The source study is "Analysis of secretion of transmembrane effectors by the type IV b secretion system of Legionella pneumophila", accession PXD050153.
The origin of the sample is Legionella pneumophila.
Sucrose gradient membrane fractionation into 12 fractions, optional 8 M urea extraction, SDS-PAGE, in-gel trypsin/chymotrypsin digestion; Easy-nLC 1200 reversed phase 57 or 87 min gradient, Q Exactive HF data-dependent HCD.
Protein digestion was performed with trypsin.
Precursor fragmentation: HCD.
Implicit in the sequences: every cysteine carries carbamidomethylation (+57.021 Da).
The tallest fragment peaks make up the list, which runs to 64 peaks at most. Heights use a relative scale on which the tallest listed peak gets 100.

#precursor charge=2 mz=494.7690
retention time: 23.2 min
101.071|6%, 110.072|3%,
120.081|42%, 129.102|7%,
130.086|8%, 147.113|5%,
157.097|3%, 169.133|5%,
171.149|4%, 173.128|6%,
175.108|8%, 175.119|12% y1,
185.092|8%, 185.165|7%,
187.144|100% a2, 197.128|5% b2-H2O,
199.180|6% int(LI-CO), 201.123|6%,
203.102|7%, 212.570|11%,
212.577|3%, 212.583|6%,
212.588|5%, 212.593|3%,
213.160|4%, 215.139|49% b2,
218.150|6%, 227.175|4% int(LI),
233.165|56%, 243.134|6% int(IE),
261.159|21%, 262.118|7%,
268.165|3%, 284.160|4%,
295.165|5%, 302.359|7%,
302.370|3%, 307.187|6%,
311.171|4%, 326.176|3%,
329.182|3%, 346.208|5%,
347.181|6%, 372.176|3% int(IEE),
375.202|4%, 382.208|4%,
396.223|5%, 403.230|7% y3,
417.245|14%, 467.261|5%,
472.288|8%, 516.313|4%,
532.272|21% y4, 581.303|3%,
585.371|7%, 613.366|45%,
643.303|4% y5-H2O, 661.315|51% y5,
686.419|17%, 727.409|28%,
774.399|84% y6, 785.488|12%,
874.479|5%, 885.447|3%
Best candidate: TLIEEVER
Match confidence: very high
Not ruled out: none found
PTMs: none; Formula: C42H73N11O16; Calculated mass: 987.5237 Da; Bond coverage: 5 of 7; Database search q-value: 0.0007; From protein: Signal recognition particle protein (ffh, A0AAP3HFS4); Position in protein: 302-309; Specificity: one end was not made by the enzyme; Stretches of unproven order: T1-L2, V6-E7